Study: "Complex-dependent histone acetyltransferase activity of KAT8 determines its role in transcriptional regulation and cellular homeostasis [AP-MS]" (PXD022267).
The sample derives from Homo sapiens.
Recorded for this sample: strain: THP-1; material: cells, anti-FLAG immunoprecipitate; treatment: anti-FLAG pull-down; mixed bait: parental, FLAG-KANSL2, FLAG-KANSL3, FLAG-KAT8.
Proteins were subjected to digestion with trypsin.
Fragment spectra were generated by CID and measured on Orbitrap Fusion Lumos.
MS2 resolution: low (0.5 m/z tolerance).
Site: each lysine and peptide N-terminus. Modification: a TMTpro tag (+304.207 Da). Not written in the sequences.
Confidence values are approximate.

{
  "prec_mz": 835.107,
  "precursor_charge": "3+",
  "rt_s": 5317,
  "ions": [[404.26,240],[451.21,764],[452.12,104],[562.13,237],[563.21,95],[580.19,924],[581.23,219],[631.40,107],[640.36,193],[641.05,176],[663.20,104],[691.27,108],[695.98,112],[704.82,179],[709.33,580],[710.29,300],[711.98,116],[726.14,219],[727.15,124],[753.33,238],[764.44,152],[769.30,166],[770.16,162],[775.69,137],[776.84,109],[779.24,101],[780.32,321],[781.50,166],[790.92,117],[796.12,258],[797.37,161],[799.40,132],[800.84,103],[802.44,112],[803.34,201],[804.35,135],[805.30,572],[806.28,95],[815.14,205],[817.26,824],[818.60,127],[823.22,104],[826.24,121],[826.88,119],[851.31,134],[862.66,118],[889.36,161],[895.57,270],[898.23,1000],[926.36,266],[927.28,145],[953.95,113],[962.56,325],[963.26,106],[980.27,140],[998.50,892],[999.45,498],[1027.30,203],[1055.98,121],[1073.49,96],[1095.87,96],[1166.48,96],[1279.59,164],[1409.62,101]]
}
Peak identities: 451.21 y1 +K | 580.19 y2 +E | 709.33 y3 +E | 780.32 y4 +A | 895.57 y5 +D | 753.33 y11^2 | 826.88 y12^2 +F | 404.26 b1 +V | 663.20 b4 +SAT | 764.44 b5 +T | 851.31 b6 +S | 998.50 b7 +F | 1166.48 b9 +PA | 1279.59 b10 +L | 640.36 b10^2 | 769.30 b12^2 +EE | 805.30 b13^2 +A | 862.66 b14^2 +D | 898.23 b15^2 +A | 962.56 b16^2 +E | 1027.30 b17^2 +E | 691.27 y3-H2O | 631.40 b10-H2O^2 | 562.13 b3 or y2-H2O | 695.98 b11-H2O^2 or y10-H2O^2 | 704.82 y10^2 or b11^2 | 452.12 y1 13C | 581.23 y2 13C | 710.29 y3 13C | 781.50 y4 13C | 999.45 b7 13C
Peptide call: VSATTSFPALEEADAEEK
Probability correct: 99%
Not ruled out: none
Chemical formula: C97[13C]14H177N21[15N]4O39
Share of listed intensity explained: 65%
Measured neutral mass: 2502.299 Da
Order taken from the database: S2-T4, P8-A9